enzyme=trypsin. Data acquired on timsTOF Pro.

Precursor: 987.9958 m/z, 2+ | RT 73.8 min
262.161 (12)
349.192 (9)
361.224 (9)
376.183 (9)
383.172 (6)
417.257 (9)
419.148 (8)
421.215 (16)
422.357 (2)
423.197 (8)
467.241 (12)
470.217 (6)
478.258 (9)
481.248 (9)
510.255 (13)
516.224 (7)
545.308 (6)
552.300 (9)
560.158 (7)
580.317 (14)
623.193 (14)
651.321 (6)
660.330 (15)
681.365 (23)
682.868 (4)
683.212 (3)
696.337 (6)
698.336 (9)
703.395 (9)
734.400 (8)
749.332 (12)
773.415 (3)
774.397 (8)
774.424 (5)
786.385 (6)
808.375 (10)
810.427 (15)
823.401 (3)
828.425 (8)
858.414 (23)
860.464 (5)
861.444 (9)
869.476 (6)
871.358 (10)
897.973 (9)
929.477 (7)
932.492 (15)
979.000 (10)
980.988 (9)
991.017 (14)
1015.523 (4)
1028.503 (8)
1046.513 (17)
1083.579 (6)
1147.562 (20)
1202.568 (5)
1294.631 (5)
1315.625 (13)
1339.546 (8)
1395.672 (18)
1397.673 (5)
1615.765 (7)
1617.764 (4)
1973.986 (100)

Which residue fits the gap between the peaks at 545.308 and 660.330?
That is a gap of 115.022, so it matches aspartate (D) (residue mass 115.027).

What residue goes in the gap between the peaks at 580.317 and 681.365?
The distance between the peaks is 101.048, which fits the residue mass of threonine (T), 101.048.

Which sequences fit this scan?
- LFVGYTFTDASIDNNGIK - 0.99

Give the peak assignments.
681.365 (b6+); 1147.562 (y11+); 1395.672 (y13+); 1046.513 (y10+); 810.427 (b7-H2O+); 660.330 (y6+); 580.317 (b5+); 979.000 (prec-H2O++); 808.375 (y15++); 417.257 (b4+); 698.336 (y13++); 828.425 (b7+); 1028.503 (y10-H2O+); 929.477 (b8+); 1615.765 (y15+); 545.308 (y5+); 860.464 (y8+); 1294.631 (y12+); 1202.568 (b11+); 773.415 (y7+)

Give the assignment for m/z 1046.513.
For m/z 1046.513, the assignment is y10+: the last 10 residues (DASIDNNGIK), charge 1+.

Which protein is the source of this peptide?
TonB-dependent receptor, plug (Fjoh_3092, A5FFB9), residues 599 to 616.